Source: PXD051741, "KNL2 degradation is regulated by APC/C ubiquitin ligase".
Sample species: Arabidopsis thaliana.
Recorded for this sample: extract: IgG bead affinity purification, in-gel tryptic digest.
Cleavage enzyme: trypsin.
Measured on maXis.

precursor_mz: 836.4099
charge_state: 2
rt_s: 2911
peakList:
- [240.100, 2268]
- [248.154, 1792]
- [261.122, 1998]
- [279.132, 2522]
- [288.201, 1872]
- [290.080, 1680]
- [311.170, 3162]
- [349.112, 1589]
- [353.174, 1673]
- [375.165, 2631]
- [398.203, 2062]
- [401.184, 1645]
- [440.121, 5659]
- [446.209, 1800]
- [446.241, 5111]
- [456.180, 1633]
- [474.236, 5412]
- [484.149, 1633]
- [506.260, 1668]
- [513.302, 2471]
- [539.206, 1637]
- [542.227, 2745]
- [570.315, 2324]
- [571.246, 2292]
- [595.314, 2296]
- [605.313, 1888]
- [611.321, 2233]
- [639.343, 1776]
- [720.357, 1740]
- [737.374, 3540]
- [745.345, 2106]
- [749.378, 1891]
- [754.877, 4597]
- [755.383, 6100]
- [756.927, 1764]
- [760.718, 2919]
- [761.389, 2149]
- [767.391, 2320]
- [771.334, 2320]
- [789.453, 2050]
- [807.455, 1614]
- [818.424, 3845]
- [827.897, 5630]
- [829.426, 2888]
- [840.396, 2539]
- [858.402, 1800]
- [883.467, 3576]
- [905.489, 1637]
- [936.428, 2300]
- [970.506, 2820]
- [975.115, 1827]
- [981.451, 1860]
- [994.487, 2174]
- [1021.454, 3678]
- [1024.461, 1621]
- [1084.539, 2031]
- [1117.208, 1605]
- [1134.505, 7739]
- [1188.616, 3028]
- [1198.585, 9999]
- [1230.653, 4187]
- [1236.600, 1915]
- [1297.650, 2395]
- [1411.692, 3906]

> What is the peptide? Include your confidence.
YPNVNNSSYLTMLR
Match confidence: 99%

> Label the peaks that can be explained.
b2 at 261.122, y2 at 288.201, int(PNV) at 311.170, b3 at 375.165, a4 at 446.241, b4 at 474.236, b5-NH3 at 571.246, y13++ at 754.877, y13++ M+1 at 755.383, b7-H2O at 771.334, precursor-NH3++ at 827.897, y7 at 883.467, y8 at 970.506, y9 at 1084.539, y10 at 1198.585, y11 at 1297.650, y12 at 1411.692

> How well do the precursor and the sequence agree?
Calculated m/z 836.4116 implies an error of -2.0 ppm.

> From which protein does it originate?
Pentatricopeptide repeat-containing protein At4g01990, mitochondrial (At4g01990, Q93WC5), residues 311 to 324; it is shared, with other genes numbering 1.

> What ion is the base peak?
The peak at m/z 1198.585 belongs to y10, i.e. the last 10 residues (NNSSYLTMLR), charge 1+.